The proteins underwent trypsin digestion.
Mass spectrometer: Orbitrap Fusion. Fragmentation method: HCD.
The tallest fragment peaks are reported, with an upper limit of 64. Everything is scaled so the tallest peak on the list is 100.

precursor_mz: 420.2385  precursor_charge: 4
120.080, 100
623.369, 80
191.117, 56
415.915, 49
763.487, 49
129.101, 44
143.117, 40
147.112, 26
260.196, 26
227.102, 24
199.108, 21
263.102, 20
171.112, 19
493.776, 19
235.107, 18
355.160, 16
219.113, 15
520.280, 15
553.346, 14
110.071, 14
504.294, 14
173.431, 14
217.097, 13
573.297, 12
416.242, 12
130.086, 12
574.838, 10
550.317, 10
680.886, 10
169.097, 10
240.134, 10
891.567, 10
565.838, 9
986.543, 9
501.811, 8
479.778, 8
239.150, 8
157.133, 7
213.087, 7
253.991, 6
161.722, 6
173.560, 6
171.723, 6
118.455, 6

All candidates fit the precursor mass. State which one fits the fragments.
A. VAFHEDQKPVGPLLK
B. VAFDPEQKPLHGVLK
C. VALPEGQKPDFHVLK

B. Number of matched b and y ions: 4 for A, 10 for B and 3 for C.

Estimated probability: 99%
Peak assignments: 147.112 is y1, 260.196 is y2, 553.346 is y5, 763.487 is y7, 891.567 is y8, 574.838 is y10++, 623.369 is y11++, 415.915 is y11+++, 680.886 is y12++, 171.112 is b2, 129.101 is y1-H2O, 130.086 is y1-NH3, 501.811 is y9-NH3++, 565.838 is y10-H2O++, 143.117 is a2, 191.117 is internal AF-CO, 199.108 is internal PE-CO, 213.087 is internal DP, 219.113 is internal AF, 227.102 is internal PE, 235.107 is internal FD-CO, 263.102 is internal FD, 355.160 is internal PEQ, 504.294 is internal PLHGV, 110.071 is imm. H, 120.080 is imm. F